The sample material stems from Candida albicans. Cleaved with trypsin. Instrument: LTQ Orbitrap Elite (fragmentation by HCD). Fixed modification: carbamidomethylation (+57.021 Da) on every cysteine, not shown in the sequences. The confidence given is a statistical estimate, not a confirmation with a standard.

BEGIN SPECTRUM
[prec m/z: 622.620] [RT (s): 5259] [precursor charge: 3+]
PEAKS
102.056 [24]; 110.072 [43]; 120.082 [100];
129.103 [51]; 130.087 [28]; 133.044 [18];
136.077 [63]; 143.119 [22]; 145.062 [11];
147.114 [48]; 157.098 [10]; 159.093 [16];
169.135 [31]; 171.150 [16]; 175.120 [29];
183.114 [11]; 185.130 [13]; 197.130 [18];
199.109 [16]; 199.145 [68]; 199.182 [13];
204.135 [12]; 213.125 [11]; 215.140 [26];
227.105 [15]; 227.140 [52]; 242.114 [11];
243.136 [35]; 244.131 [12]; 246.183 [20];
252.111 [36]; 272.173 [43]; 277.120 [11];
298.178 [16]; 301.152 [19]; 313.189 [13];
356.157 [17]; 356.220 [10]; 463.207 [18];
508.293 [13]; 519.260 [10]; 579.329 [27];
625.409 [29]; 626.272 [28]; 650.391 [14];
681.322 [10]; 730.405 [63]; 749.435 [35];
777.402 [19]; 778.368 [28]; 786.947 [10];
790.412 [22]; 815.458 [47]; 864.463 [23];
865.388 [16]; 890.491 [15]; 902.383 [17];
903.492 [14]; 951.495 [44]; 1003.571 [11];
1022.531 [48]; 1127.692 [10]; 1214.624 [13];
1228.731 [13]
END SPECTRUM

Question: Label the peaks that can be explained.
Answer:
ion	m/z
y1	147.114
y6	778.368
b2	252.111
b4	463.207
b5	626.272
b7	902.383
y1-18	129.103
y1-17	130.087
Imm-E	102.056
Imm-H	110.072
Imm-F	120.082
Imm-Y	136.077

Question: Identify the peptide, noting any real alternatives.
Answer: HNPNYFEVSPEEFEK
Probability: 0.99
Lower-ranked matches: none in contention

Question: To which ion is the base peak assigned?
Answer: m/z 120.082 = Imm-F; the immonium ion of phenylalanine.

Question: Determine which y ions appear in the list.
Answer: y1 and y6.